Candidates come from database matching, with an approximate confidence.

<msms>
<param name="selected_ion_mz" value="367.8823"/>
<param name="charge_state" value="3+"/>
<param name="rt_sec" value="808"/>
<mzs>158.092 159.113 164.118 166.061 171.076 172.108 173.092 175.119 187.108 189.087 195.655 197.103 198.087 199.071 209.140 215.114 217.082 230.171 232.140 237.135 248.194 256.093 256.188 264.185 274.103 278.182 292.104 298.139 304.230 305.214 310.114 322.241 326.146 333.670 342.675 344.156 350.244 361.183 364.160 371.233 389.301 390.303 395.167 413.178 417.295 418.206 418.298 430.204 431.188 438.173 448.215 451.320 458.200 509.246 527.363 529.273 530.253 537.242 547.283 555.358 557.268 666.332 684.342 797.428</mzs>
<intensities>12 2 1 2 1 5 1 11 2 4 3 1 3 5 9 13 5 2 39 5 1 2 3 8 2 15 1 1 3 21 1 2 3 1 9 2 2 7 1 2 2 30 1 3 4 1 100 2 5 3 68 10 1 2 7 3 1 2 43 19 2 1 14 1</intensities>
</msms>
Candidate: (tmtpro)-IHVSEGR
Confidence: 99%
Next best: -
Mass error: -1.1 ppm
Cleavages seen: 6 of 6
Measured neutral mass: 1100.625 Da
Order taken from the database: none
Assignments: 158.092 is y1-NH3; 159.113 is VS-CO internal; 175.119 is y1; 187.108 is VS internal; 189.087 is SE-CO internal; 199.071 is SE-H2O internal; 209.140 is HV-CO internal; 215.114 is y2-NH3; 217.082 is SE internal; 232.140 is y2; 237.135 is HV internal; 256.093 is SEG-H2O internal; 274.103 is SEG internal; 278.182 is b2++; 305.214 is cleaved tag; 333.670 is y6-H2O++; 342.675 is y6++; 344.156 is y3-NH3; 361.183 is y3; 371.233 is b4++; 390.303 is a1; 418.298 is b1; 430.204 is y4-H2O; 431.188 is y4-NH3; 448.215 is y4; 527.363 is a2; 529.273 is y5-H2O; 530.253 is y5-NH3; 547.283 is y5; 555.358 is b2; 666.332 is y6-H2O; 684.342 is y6

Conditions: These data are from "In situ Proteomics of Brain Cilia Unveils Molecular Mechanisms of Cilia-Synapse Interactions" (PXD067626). The sample originates from Mus musculus. Conditions of this sample: extract: streptavidin-enriched biotinylated proteins; fraction: fraction 4. Digestion protease: trypsin. Frag. method: HCD.